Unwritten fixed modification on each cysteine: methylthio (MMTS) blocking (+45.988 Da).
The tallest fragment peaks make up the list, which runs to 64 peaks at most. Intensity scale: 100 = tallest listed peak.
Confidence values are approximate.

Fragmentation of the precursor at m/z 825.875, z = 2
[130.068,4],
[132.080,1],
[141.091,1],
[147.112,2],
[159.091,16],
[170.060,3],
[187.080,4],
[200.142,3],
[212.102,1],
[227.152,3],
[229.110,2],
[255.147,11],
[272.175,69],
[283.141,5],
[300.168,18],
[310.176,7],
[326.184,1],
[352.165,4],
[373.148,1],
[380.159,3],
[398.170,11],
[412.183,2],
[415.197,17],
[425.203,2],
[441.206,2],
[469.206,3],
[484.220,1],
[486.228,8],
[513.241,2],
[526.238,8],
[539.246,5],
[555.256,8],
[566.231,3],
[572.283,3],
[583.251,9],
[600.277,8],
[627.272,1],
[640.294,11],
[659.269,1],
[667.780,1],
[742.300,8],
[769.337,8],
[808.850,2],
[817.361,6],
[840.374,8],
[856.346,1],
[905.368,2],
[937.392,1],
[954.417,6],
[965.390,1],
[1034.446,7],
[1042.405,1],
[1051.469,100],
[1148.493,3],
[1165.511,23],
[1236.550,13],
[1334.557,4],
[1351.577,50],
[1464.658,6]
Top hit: WIDANPNAETNDYK
How sure: 0.99
Other candidates: nothing close
Molecular formula: C72H103N19O26
Calculated mass: 1649.7322 Da
Share of listed intensity explained: 82%
Cleavages seen: 13 of 13
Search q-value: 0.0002
Observed mass: 1649.735 Da
Order not fixed by the main ion series: none
Assigned peaks: 147.112 y1 | 159.091 imm. W | 212.102 internal NP | 272.175 a2 | 283.141 internal ANP | 300.168 b2 | 310.176 y2 | 398.170 internal DANP | 412.183 internal PNAE | 415.197 b3 | 425.203 y3 | 526.238 y9 2+ | 539.246 y4 | 572.283 a5 | 600.277 b5 | 627.272 internal PNAETN | 640.294 y5 | 667.780 y12-NH3 2+ | 769.337 y6 | 817.361 precursor-NH3 2+ | 840.374 y7 | 937.392 y8-NH3 | 954.417 y8 | 1034.446 y9-NH3 | 1051.469 y9 | 1148.493 y10-NH3 | 1165.511 y10 | 1236.550 y11 | 1334.557 y12-NH3 | 1351.577 y12 | 1464.658 y13

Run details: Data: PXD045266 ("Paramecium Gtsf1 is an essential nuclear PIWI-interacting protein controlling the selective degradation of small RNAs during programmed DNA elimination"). Material from Paramecium triaurelia was analysed. Recorded for this sample: strain: 51; material: whole cells; time: about 1.5 h before onset of autogamy; extract: anti-FLAG immunoprecipitation. Proteins were subjected to digestion with trypsin. Spectrometer: LTQ Orbitrap Elite.